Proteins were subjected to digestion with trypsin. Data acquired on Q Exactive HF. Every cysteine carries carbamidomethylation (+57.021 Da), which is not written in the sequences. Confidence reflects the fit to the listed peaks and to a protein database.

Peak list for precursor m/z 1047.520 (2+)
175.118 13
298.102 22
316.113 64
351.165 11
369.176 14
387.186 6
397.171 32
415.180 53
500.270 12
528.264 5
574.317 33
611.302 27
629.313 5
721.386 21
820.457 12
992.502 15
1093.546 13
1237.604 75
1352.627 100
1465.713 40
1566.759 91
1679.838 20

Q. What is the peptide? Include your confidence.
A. EGEVITLDGSTGDVFGQEIK
Conf.: near certain, 99%

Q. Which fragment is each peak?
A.
  298.10 b3-H2O
  316.11 b3
  387.19 a4
  397.17 b4-H2O
  415.18 b4
  500.27 y4-NH3
  528.26 b5
  574.32 y5
  611.30 b6-H2O
  629.31 b6
  721.39 y6
  820.46 y7
  992.50 y9
  1093.55 y10
  1237.60 y12
  1352.63 y13
  1465.71 y14
  1566.76 y15
  1679.84 y16

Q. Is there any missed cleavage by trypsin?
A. Zero missed sites.

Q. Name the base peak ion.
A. The annotation at m/z 1352.627 is y13, which stands for the last 13 residues (DGSTGDVFGQEIK), charge 1+.

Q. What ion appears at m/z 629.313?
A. The m/z 629.313 peak is b6, meaning the first 6 residues (EGEVIT), charge 1+.